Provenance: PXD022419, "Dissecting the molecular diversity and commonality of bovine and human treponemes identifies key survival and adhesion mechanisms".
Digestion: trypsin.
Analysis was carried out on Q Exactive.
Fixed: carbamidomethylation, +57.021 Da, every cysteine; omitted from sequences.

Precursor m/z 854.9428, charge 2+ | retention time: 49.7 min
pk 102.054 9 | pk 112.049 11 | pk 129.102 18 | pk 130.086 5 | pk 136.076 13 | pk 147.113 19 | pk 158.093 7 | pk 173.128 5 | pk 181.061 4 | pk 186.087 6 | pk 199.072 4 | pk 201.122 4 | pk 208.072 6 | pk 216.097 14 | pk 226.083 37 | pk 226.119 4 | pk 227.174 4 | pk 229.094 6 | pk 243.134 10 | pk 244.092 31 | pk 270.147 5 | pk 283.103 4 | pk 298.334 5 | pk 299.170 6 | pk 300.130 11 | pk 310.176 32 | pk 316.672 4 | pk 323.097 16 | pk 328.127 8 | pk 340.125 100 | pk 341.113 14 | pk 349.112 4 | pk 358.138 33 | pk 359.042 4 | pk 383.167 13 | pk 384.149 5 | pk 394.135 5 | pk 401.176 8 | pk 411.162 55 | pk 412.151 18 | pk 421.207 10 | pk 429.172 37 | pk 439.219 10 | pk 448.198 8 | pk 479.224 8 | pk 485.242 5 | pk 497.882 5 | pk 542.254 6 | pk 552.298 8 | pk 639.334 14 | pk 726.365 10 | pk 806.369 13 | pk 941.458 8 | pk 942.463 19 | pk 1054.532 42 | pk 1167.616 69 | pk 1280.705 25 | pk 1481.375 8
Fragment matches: [(147.113, "y1"), (310.176, "y2"), (439.219, "y3"), (552.298, "y4"), (639.334, "y5"), (726.365, "y6"), (941.458, "y8"), (1054.532, "y9"), (1167.616, "y10"), (1280.705, "y11"), (244.092, "b2"), (358.138, "b3"), (429.172, "b4"), (542.254, "b5"), (129.102, "y1-H2O"), (130.086, "y1-NH3"), (421.207, "y3-H2O"), (226.083, "b2-H2O"), (340.125, "b3-H2O"), (341.113, "b3-NH3"), (411.162, "b4-H2O"), (412.151, "b4-NH3"), (102.054, "a1"), (216.097, "a2"), (401.176, "a4"), (158.093, "int(NA-CO)"), (173.128, "int(SL-CO)"), (186.087, "int(NA)"), (201.122, "int(SL)"), (227.174, "int(IL)"), (229.094, "int(NN)"), (243.134, "int(LE)"), (299.170, "int(NAI)"), (300.130, "int(NNA)"), (136.076, "immonium Y")]
Possible identities:
- ENNAILLNTSSLEYK (0.99)
Monoisotopic mass: 1707.8679 Da; Matched intensity: 81%; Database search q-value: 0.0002; Protein match: Galactokinase (galK, S5ZYL5); Measured neutral mass: 1707.871 Da; Residues whose order the peaks leave open: E1-N2, N8-T9